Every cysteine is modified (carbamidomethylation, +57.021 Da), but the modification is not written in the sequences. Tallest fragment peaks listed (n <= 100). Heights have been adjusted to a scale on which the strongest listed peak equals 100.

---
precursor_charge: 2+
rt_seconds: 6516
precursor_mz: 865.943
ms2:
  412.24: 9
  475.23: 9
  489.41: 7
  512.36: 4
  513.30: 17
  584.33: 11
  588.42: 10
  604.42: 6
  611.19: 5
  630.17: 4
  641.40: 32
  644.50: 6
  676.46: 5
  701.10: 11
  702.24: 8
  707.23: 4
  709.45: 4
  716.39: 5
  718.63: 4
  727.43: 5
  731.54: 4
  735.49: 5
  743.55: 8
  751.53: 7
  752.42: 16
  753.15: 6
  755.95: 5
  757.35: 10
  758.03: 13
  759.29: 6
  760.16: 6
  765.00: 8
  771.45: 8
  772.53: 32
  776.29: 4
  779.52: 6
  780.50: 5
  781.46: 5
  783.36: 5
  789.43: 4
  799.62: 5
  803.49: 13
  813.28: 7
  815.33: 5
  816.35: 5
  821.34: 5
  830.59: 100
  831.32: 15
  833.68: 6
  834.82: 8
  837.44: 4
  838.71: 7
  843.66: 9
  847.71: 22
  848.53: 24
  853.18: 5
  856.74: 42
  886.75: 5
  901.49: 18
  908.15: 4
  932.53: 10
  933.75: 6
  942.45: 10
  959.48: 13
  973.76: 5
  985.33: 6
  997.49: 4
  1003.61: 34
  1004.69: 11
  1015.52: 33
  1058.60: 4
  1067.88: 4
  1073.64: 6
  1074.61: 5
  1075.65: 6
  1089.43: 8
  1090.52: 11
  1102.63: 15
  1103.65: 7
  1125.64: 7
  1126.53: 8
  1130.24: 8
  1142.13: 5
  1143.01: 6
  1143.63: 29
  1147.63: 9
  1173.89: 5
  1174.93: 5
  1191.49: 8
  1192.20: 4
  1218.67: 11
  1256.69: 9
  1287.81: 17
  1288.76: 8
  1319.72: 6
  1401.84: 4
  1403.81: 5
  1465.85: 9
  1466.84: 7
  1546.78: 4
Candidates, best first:
  VIDFLQNEMGATNIR(+10) - 0.99
Modifications: a heavy SILAC label on R15; Formula: C68[13C]6H121N17[15N]4O24S; Calculated mass: 1729.8697 Da; Intensity explained: 44%; Cleavages seen: 11 of 14; Species: Staphylococcus aureus; Precursor neutral mass: 1729.871 Da
Annotated peaks: 830.59 b7, 856.74 precursor-H2O++, 1015.52 y9, 772.53 y7, 641.40 y6, 1143.63 y10, 901.49 y8, 513.30 y4, 959.48 b8, 1090.52 b9, 584.33 y5, 1218.67 b11, 942.45 b8-NH3, 588.42 b5, 1256.69 y11, 475.23 b4, 1147.63 b10, 412.24 y3, 1126.53 y10-NH3, 1125.64 y10-H2O, 1319.72 b12, 716.39 b6, 1403.81 y12, 997.49 y9-H2O, 1546.78 b14

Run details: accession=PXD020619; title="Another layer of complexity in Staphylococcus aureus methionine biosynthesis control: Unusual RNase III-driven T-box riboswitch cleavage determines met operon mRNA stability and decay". Material from Staphylococcus aureus subsp. aureus str. Newman was analysed. The protease here was trypsin. Ions fragmented via CID. Fragment m/z values are accurate only to about 0.5.